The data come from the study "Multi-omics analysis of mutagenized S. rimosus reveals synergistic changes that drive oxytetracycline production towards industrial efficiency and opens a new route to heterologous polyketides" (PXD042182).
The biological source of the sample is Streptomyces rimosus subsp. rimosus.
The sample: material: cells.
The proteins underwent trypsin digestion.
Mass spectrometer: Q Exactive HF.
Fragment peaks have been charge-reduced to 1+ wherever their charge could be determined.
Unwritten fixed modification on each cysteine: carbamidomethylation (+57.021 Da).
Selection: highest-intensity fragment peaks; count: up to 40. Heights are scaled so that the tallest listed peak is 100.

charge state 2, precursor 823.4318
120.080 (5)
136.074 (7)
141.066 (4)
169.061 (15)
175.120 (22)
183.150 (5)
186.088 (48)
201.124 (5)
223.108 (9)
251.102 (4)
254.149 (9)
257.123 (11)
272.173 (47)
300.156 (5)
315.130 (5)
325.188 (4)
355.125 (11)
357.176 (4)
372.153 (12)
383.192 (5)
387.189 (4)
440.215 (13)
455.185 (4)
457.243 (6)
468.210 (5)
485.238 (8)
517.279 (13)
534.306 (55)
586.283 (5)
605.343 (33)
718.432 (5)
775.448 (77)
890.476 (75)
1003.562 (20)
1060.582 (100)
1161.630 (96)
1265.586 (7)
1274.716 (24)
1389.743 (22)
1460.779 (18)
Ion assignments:
175.120: y1 +R
534.306: y4 +PYV
605.343: y5 +A
718.432: y6 +L
775.448: y7 +G
890.476: y8 +D
1003.562: y9 +I
1060.582: y10 +G
1161.630: y11 +T
1274.716: y12 +L
1389.743: y13 +D
1460.779: y14 +A
186.088: b2 +GQ
257.123: b3 +A
372.153: b4 +D
485.238: b5 +L
586.283: b6 +T
517.279: y4-NH3
169.061: b2-NH3
355.125: b4-NH3
468.210: b5-NH3
457.243: a5
300.156: internal-ADL
315.130: internal-QAD
357.176: internal-DGLA
387.189: internal-DLTG
136.074: imm(Y)
Likeliest peptide: GQADLTGIDGLAPYVR
How sure: very strong, 99%
Elemental formula: C72H116N20O24
Calculated mass: 1644.8471 Da
Share of listed intensity explained: 85%
Bonds covered: 12 of 15
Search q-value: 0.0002
Source protein: Arginase (rocF, A0ABY3YWL7)
Residues: 154-169
Species: Streptomyces rimosus
Measured neutral mass: 1644.849 Da